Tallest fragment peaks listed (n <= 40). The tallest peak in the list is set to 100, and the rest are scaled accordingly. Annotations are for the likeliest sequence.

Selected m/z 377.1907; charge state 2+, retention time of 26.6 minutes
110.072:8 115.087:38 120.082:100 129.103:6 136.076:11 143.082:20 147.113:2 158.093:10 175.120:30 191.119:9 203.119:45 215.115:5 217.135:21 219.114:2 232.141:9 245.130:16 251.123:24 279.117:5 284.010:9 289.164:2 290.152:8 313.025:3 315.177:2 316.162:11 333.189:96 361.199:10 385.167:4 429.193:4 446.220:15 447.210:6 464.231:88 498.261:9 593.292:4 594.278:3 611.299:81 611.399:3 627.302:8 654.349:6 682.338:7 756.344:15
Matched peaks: y1 = 175.120 | y2 = 232.141 | y3 = 333.189 | y4 = 464.231 | y5 = 611.299 | y6 = 682.338 | b2 = 143.082 | b3 = 290.152 | y1-NH3 = 158.093 | y2-NH3 = 215.115 | y3-H2O = 315.177 | y3-NH3 = 316.162 | y4-H2O = 446.220 | y5-H2O = 593.292 | y5-NH3 = 594.278 | a2 = 115.087 | AF-CO internal = 191.119 | AF internal = 219.114 | FM-CO internal = 251.123 | FM internal = 279.117 | Imm-F = 120.082
Peptide candidates: {"AAFMTGR": "very strong"}
Molecular formula: C32H52N10O9S | Mass error: +3.8 ppm | Explained intensity: 75% | Backbone bonds with an ion: 6 of 6 | Source protein: Steryl-sulfatase (STS, P08842) | Precursor neutral mass: 752.367 Da

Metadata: The sample was taken from Homo sapiens. The enzyme used for digestion was trypsin. The peptide ions were fragmented by HCD.